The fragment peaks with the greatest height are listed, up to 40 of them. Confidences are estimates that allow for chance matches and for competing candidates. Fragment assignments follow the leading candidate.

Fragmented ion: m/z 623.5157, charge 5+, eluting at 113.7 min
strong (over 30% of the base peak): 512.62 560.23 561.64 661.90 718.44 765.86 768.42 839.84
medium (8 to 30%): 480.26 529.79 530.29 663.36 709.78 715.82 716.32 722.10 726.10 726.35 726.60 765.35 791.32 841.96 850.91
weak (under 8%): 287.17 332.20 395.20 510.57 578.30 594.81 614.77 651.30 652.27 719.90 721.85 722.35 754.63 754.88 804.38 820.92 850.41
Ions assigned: 652.27 y_10++, 709.78 y_11++, 791.32 y_12++, 839.84 y_13++, 560.23 y_13+++, 661.90 b_12++, 718.44 b_13++, 287.17 b_5-H2O++
Candidates, best first:
  VLQHLITGHPLLIPYDEDFNHEPC(cam)QK - toss-up, 60%
  something else - toss-up, 40%
Measured neutral mass: 3112.542 Da

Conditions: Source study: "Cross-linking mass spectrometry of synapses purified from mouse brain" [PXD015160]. Taxonomy: Mus musculus. Synaptosomes cross-linked with 1 mM DSSO, urea denaturation, DTT/iodoacetamide, Lys-C and trypsin digestion, C18 desalting, SCX fractionation; C18 reversed-phase LC, Orbitrap Fusion CID-MS2-MS3-ETD-MS2. Recorded for this sample: material: hippocampal synaptosomes; treatment: DSSO cross-linking. Protein cleavage by trypsin. Acquisition: CID on LTQ Orbitrap.